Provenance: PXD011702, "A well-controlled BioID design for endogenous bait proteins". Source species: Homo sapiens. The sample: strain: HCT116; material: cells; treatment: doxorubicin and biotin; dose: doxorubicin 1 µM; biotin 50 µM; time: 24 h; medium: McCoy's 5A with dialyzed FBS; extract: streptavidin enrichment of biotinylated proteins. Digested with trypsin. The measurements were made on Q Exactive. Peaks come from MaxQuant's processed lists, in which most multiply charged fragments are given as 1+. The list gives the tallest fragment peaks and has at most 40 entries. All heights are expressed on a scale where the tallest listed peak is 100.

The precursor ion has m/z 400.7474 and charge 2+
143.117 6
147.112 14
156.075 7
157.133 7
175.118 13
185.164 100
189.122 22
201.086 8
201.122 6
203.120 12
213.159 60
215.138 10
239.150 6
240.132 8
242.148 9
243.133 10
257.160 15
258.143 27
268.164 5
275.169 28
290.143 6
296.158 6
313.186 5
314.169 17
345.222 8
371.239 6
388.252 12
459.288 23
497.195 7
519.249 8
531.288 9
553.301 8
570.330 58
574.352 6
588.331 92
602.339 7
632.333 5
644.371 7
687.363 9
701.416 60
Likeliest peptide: VLEAIQK, 99%
Mods: none
Calculated monoisotopic mass: 799.4804 Da
Bonds covered: 6 of 6
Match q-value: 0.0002
Protein: Paired amphipathic helix protein Sin3a (SIN3A, Q96ST3)
Protein's organism: Homo sapiens
Neutral mass: 799.480 Da
Stretches of unproven order: none
Peak identities:
143.117 6 none
147.112 14 y1
156.075 7 none
157.133 7 none
175.118 13 none
185.164 100 a2
189.122 22 none
201.086 8 internal-EA
201.122 6 none
203.120 12 none
213.159 60 b2
215.138 10 internal-LE-CO
239.150 6 none
240.132 8 none
242.148 9 internal-IQ
243.133 10 internal-LE
257.160 15 y2-H2O
258.143 27 y2-NH3
268.164 5 none
275.169 28 y2
290.143 6 none
296.158 6 internal-LEA-H2O
313.186 5 internal-AIQ
314.169 17 internal-LEA
345.222 8 none
371.239 6 none
388.252 12 y3
459.288 23 y4
497.195 7 none
519.249 8 none
531.288 9 none
553.301 8 none
570.330 58 none
574.352 6 none
588.331 92 y5
602.339 7 none
632.333 5 none
644.371 7 none
687.363 9 none
701.416 60 y6